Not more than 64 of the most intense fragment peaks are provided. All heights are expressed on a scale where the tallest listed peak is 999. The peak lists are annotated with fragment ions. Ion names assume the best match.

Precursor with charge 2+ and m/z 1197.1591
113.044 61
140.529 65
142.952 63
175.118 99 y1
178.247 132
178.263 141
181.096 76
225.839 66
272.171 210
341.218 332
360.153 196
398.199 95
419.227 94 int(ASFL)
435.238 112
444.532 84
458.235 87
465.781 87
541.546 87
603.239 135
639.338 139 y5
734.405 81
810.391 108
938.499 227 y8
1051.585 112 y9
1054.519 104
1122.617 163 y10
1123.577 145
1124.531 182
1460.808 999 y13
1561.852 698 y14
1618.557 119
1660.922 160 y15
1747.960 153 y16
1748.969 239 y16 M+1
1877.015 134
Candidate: VASFLQSVTPQLALGLETLYSR
Estimated confidence: 0.90
Molecular formula: C109H177N27O33
Share of listed intensity explained: 52%
Cleavages seen: 9 of 21
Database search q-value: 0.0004
Measured neutral mass: 2392.304 Da
Specificity: one end was not made by the enzyme
Order not fixed by the main ion series: V1-Q6, P10-L12, G15-E17, T18-S21

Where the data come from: Recorded for this sample: organism: Saccharomyces cerevisiae. The digest was prepared with trypsin. Fragmentation by HCD.